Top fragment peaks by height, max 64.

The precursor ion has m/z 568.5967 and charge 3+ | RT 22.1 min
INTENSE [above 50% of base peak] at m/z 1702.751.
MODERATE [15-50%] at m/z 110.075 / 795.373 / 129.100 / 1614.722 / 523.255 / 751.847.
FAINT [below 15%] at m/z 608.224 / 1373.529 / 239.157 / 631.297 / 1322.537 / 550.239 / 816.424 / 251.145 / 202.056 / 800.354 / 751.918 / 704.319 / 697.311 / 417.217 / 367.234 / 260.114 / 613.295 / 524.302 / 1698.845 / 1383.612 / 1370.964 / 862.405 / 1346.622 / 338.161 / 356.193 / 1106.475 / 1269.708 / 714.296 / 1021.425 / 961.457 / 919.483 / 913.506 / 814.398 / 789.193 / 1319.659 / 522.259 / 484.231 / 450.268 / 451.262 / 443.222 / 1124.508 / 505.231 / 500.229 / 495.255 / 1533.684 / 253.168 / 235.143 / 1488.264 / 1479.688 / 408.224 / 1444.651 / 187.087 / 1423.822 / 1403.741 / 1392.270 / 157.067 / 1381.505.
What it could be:
1. WFWLYEQTAGGSSTA 60%
2. another sequence or form 40%
Measured neutral mass: 1702.768 Da
Annotated peaks:
ion	m/z
b14	1614.722
y7	550.239

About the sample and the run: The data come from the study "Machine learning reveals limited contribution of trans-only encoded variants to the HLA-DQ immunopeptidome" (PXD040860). The analysed material came from Homo sapiens. Conditions of this sample: run type: fraction series; strain: IHW09043; material: HLA-homozygous B lymphoblastoid cells; medium: RPMI with 15% fetal bovine serum and sodium pyruvate; extract: HLA-DQ-bound peptides (SPVL3 antibody affinity eluate); fraction: RP-HPLC fraction 22. The peptides were analyzed without enzymatic digestion. Spectra from TripleTOF 5600.